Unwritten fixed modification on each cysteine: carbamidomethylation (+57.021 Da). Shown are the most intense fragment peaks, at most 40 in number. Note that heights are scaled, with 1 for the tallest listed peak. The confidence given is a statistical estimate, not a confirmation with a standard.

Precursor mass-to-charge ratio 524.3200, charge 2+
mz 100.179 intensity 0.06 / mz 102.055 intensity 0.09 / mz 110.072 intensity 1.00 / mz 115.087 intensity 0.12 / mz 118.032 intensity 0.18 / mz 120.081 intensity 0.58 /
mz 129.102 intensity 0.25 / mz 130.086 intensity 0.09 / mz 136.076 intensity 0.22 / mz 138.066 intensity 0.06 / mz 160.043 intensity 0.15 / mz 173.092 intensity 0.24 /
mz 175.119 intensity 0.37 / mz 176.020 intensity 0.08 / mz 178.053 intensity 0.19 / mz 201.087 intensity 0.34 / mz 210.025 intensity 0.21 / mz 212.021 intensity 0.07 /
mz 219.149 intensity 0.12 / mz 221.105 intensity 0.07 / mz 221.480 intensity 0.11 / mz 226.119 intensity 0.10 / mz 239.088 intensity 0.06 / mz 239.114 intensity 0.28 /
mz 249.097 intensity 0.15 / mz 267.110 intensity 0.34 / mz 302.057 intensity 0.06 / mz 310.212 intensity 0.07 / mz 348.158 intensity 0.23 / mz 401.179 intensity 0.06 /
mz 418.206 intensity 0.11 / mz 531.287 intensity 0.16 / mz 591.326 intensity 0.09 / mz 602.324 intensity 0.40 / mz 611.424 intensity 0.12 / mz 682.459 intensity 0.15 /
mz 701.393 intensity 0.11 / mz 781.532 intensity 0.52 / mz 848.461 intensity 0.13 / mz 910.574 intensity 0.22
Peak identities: 175.12 -> y(1)+, 611.42 -> y(5)+, 682.46 -> y(6)+, 781.53 -> y(7)+, 910.57 -> y(8)+, 267.11 -> b(2)+, 249.10 -> b(2)-H2O+, 239.11 -> a(2)+, 102.06 -> imm E, 110.07 -> imm H
First choice: HEVAPLLLR (99%)
Molecular formula: C48H82N14O12
Calculated monoisotopic mass: 1046.6237 Da
Bond coverage: 5 of 8

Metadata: The peptides come from proteins digested with trypsin. Spectra from Orbitrap Fusion. The software merged each recognised isotope cluster into one peak at charge 1.